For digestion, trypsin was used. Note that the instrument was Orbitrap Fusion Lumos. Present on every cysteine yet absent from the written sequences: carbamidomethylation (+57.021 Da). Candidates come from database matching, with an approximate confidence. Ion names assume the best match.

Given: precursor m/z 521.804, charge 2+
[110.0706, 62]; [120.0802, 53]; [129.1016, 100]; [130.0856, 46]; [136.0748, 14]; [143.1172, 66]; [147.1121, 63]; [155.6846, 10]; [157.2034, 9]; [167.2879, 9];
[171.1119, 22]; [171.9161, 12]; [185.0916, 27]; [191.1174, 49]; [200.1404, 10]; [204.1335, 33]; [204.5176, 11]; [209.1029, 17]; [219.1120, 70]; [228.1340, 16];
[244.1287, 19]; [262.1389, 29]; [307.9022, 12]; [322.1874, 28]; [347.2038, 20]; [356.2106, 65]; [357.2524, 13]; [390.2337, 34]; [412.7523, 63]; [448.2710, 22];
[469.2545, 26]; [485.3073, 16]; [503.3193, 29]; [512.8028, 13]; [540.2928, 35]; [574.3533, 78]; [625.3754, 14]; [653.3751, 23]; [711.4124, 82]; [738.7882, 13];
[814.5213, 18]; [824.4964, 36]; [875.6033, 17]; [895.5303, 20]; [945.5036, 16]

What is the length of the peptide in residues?
9 residues in total.

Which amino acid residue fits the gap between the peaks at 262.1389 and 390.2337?
Subtraction gives 128.0948, which matches the residue mass of lysine (K) (128.0950).

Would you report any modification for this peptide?
None to report.

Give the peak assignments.
147.1121: y1, 262.1389: y2, 390.2337: y3, 503.3193: y4, 574.3533: y5, 711.4124: y6, 356.2106: y6++, 824.4964: y7, 412.7523: y7++, 895.5303: y8, 448.2710: y8++, 219.1120: b2, 469.2545: b4, 540.2928: b5, 653.3751: b6, 129.1016: y1-H2O, 130.0856: y1-NH3, 244.1287: y2-H2O, 485.3073: y4-H2O, 347.2038: y6-H2O++, 191.1174: a2, 512.8028: precursor-H2O++, 209.1029: internal HA, 322.1874: internal AIH, 110.0706: immonium H, 120.0802: immonium F

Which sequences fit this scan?
- FAIHAIKDK [confident, 99%]

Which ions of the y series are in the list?
y1, y2, y3, y4, y5, y6, y7 and y8.